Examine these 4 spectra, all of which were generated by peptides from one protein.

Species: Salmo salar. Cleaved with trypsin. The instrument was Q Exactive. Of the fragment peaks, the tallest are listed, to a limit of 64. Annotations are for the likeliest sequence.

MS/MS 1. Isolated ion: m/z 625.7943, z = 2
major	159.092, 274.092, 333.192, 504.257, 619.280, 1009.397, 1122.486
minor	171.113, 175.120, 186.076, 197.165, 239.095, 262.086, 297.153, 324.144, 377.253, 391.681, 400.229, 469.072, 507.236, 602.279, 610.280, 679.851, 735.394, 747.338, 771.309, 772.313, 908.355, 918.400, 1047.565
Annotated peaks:
* 333.192 = y2 +WK
* 504.257 = y4 +GN
* 619.280 = y5 +N(deam)
* 908.355 = y7 +C(cam)E
* 1009.397 = y8 +T
* 1122.486 = y9 +L
* 747.338 = b6
* 918.400 = b8 +GN
* 262.086 = int TC(cam)
* 159.092 = Imm-W
Peptide call: KLTC(cam)EN(deam)GNWK (firm)

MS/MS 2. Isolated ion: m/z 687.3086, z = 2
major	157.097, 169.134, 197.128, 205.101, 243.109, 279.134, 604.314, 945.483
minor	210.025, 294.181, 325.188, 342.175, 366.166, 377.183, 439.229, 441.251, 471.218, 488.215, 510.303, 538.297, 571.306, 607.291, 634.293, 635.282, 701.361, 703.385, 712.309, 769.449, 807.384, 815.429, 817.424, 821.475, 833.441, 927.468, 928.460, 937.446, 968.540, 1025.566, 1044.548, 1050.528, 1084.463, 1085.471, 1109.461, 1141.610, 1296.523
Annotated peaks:
* 279.134 = y2 +PY
* 366.166 = y3 +S
* 243.109 = b2 +NQ
* 471.218 = b4 +ID
Peptide call: NQIDYTC(cam)ISPY (firm)

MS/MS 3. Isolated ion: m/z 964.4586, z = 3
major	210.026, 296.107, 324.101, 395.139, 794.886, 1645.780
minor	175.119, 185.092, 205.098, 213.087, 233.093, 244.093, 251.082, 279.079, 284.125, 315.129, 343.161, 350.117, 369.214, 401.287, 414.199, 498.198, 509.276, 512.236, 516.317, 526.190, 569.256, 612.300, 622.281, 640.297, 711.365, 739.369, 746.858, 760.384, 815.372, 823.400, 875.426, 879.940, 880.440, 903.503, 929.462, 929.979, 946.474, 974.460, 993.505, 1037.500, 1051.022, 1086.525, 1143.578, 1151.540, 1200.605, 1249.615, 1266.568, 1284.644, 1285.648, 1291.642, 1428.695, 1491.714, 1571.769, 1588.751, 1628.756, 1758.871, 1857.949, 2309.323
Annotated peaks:
* 175.119 = y1 +R
* 401.287 = y3 +IL
* 516.317 = y4 +D
* 760.384 = y6 +ED
* 1037.500 = y8 +YN
* 1151.540 = y9 +N
* 1266.568 = y10 +D
* 1491.714 = y12 +PK
* 1588.751 = y13 +P
* 794.886 = y13^2
* 1645.780 = y14 +G
* 823.400 = y14^2
* 1758.871 = y15 +I
* 879.940 = y15^2
* 1857.949 = y16 +V
* 929.462 = y16^2
* 993.505 = y18^2 +GA
* 1051.022 = y19^2 +N(deam)
* 1086.525 = y20^2 +A
* 1200.605 = y22^2 +DI
* 1284.644 = y24^2 +AP
* 324.101 = b2 +C(cam)Y
* 395.139 = b3 +A
* 1628.756 = y14-NH3
* 296.107 = a2
* 185.092 = int PD-CO
* 213.087 = int PD
* 244.093 = int NE
* 284.125 = int APD
* 315.129 = int AN(deam)GA
* 343.161 = int N(deam)GAV
* 512.236 = int PDIAN(deam)
* 569.256 = int PDIAN(deam)G
* 880.440 = y15^2 isotope
Peptide call: C(cam)YAPDIAN(deam)GAVIGPPKDNYNEDDILR (firm)

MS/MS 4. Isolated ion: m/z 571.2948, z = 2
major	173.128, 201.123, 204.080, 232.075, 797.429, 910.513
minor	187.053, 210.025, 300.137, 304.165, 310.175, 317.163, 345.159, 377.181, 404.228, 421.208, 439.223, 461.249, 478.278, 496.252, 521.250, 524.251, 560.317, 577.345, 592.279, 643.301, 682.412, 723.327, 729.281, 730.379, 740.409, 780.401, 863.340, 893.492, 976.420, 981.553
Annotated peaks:
* 478.278 = y4
* 577.345 = y5 +V
* 740.409 = y6 +Y
* 797.429 = y7 +G
* 910.513 = y8 +I
* 981.553 = y9 +A
* 232.075 = b2 +C(cam)A
* 345.159 = b3 +I
* 404.228 = y3-NH3
* 461.249 = y4-NH3
* 560.317 = y5-NH3
* 780.401 = y7-NH3
* 893.492 = y8-NH3
* 204.080 = a2
* 317.163 = a3
* 304.165 = int VGF
* 377.181 = int GYVG
Peptide call: C(cam)AIGYVGFVR (firm)

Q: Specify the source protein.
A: Complement factor H (LOC106595673, A0ABM3CBC1).

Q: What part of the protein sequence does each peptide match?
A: CAIGYVGFVR (57-66), CYAPDIANGAVIGPPKDNYNEDDILR (209-234), KLTCENGNWK (620-629), NQIDYTCISPY (663-673).

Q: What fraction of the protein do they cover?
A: 57 of its 825 residues (7%).